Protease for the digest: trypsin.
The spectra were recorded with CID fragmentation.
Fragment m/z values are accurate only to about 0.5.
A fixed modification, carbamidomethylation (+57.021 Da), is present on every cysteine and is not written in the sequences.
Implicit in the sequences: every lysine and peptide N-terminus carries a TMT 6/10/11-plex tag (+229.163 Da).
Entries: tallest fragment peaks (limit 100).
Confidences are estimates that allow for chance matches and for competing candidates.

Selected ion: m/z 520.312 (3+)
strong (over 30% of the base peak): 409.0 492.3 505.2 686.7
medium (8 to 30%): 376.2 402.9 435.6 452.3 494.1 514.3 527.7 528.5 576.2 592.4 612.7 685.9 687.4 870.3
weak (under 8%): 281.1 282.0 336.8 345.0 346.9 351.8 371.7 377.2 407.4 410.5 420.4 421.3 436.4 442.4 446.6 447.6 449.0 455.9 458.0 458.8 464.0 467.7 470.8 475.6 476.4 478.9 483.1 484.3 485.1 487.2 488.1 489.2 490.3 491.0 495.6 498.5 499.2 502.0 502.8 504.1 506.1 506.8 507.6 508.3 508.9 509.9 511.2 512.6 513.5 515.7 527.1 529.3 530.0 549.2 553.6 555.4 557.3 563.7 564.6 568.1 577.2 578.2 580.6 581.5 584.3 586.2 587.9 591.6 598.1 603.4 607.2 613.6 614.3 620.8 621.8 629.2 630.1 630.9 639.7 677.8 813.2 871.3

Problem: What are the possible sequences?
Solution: QAALEAGLAEK
Match confidence: 85%
Other candidates: GELRGQLAEK 10%

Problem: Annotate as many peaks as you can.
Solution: {"376.2": "y_1", "377.2": "y_1 iso1", "409.0": "y_6²⁺", "435.6": "b_7²⁺", "492.3": "b_8²⁺", "505.2": "y_2", "506.1": "y_2 iso1", "514.3": "precursor-H2O³⁺", "527.7": "b_9²⁺", "576.2": "y_3", "577.2": "y_3 iso1", "592.4": "b_10²⁺ or y_10-H2O²⁺", "870.3": "b_7", "871.3": "b_7 iso1"}

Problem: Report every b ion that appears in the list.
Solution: b7, b8 and b9.